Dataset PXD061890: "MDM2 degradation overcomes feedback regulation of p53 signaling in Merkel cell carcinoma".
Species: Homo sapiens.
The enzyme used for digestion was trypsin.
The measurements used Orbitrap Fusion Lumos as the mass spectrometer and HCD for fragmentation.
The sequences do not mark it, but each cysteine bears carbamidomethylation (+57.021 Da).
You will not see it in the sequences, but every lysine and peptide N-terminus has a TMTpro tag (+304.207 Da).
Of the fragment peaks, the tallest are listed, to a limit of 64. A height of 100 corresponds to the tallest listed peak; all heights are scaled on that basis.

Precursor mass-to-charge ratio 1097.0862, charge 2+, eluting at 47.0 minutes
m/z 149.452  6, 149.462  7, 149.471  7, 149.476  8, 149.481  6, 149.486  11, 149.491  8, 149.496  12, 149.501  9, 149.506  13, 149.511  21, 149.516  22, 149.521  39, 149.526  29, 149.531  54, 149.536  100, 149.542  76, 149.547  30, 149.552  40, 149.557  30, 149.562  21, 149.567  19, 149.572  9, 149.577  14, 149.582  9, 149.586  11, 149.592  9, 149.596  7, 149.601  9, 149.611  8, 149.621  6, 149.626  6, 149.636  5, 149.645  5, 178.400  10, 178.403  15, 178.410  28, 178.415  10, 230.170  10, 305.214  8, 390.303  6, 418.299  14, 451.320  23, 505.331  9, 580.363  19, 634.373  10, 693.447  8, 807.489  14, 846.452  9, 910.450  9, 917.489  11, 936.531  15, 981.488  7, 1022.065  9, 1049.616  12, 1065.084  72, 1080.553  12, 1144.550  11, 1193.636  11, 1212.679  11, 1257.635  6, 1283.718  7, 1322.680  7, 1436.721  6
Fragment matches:
y1	451.32
y2	580.36
y3	693.45
y4	807.49
y5	936.53
y6	1049.62
y7	1212.68
y8	1283.72
b1	418.30
b2	505.33
b3	634.37
b5	910.45
b6	981.49
b7	1144.55
b8	1257.64
b5-CH4SO	846.45
b6-CH4SO	917.49
b7-CH4SO	1080.55
b8-CH4SO	1193.64
b9-CH4SO	1322.68
b10-CH4SO	1436.72
a1	390.30
prec-CH4SO 2+	1065.08
tag ion	305.21
Sequence: LSEM(+15.99)EAYLENIEK [confident, 99%]
Calculated monoisotopic mass: 2192.1532 Da
Precursor error: +2.1 ppm
Share of listed intensity explained: 30%
Bond coverage: 11 of 12
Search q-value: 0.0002
Source protein: U3 small nucleolar ribonucleoprotein protein MPP10 (MPHOSPH10, O00566)
Protein positions: 207-219
Protein's organism: Homo sapiens